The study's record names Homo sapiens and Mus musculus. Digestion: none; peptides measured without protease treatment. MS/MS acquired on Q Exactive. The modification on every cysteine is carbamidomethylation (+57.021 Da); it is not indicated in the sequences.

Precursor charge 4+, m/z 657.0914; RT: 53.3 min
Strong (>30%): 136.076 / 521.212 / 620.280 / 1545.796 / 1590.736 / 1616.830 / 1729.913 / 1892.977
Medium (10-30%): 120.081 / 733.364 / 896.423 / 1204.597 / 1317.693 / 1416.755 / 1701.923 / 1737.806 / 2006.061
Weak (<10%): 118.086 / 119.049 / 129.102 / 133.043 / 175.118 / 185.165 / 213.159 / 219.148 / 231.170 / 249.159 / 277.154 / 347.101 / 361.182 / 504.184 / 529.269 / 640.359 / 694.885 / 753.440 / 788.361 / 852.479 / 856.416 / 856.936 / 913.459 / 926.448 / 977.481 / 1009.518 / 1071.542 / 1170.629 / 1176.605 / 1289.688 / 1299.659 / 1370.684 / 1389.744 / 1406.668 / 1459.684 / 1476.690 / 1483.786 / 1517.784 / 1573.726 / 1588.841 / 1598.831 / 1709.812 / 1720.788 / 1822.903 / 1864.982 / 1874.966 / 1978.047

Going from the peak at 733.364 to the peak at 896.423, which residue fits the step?
The gap comes to 163.059. The residue that fits is tyrosine (Y), residue mass 163.063.

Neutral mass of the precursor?
The neutral mass is 2624.336 Da, from (m/z − 1.00728) × 4.

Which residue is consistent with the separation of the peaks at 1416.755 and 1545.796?
A difference of 129.041 is observed; it matches glutamate (E), residue mass 129.043.

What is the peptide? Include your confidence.
FVKQHLCGPHLVEALYLVCGER
How sure: 0.99

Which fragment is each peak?
175.118 -> y1, 361.182 -> y3, 521.212 -> y4, 620.280 -> y5, 733.364 -> y6, 896.423 -> y7, 1009.518 -> y8, 856.936 -> y15^2, 640.359 -> b5, 753.440 -> b6, 1204.597 -> b10, 1317.693 -> b11, 1416.755 -> b12, 1545.796 -> b13, 1616.830 -> b14, 1729.913 -> b15, 1892.977 -> b16, 2006.061 -> b17, 504.184 -> y4-NH3, 1598.831 -> b14-H2O, 1874.966 -> b16-H2O, 219.148 -> a2, 1176.605 -> a10, 1289.688 -> a11, 1588.841 -> a14, 1701.923 -> a15, 1864.982 -> a16, 185.165 -> int(LV-CO), 213.159 -> int(LV), 249.159 -> int(LY-CO), 277.154 -> int(LY), 347.101 -> int(CGE), 120.081 -> imm. F, 133.043 -> imm. C(cam), 136.076 -> imm. Y

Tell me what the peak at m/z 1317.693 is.
The peak at m/z 1317.693 is b11: the first 11 residues (FVKQHLCGPHL), charge 1+.

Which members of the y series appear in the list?
y1, y3, y4, y5, y6, y7, y8 and y15.